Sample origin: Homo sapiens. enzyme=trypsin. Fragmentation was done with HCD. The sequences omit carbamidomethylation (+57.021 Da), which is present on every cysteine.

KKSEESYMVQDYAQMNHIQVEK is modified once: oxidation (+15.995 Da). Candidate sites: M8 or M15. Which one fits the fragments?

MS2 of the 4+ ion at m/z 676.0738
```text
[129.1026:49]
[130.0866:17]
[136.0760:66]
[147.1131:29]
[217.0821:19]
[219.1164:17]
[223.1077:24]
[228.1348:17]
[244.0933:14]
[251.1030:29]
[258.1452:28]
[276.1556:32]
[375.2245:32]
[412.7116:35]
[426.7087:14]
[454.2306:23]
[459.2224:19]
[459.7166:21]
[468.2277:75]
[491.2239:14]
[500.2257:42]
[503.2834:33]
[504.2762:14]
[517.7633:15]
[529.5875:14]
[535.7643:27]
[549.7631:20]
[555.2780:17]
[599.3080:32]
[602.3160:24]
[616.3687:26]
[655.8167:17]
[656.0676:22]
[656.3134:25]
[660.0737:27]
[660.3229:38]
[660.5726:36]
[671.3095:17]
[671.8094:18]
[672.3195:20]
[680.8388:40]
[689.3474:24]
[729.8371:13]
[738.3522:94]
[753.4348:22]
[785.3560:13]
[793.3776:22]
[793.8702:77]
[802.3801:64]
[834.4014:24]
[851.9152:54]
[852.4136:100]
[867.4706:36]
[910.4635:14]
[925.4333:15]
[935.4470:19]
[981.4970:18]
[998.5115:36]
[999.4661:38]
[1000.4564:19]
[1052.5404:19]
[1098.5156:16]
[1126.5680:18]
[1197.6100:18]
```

The location is M8: KKSEESYM[+15.9949]VQDYAQMNHIQVEK. M8 accounts for y_12++ at 738.3522, y_13++ at 802.3801 and y_14++ at 851.9152, which M15 cannot do.

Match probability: 0.99
What each peak is: 147.11 y_1+, 276.16 y_2+, 375.22 y_3+, 503.28 y_4+, 616.37 y_5+, 867.47 y_7+, 998.51 y_8+, 1126.57 y_9+, 1197.61 y_10+, 599.31 y_10++, 680.84 y_11++, 454.23 y_11+++, 738.35 y_12++, 802.38 y_13++, 851.92 y_14++, 925.43 y_15++, 129.10 b_2++, 602.32 b_5+, 689.35 b_6+, 852.41 b_7+, 426.71 b_7++, 500.23 b_8++, 1098.52 b_9+, 549.76 b_9++, 671.31 b_11++, 130.09 y_1-NH3+, 258.15 y_2-H2O+, 555.28 y_9-NH3++, 729.84 y_12-NH3++, 793.38 y_13-H2O++, 793.87 y_13-NH3++, 228.13 b_4-H2O++, 672.32 b_6-NH3+, 834.40 b_7-H2O+, 935.45 b_8-CH4SO+, 491.22 b_8-H2O++, 660.07 precursor-CH4SO++++, 671.81 precursor-NH3++++, 217.08 int(SE), 223.11 int(SY-CO), 244.09 int(QD), 251.10 int(SY), 136.08 immonium Y, 660.32 precursor-CH4SO++++ 13C, 660.57 precursor-CH4SO++++ 13C2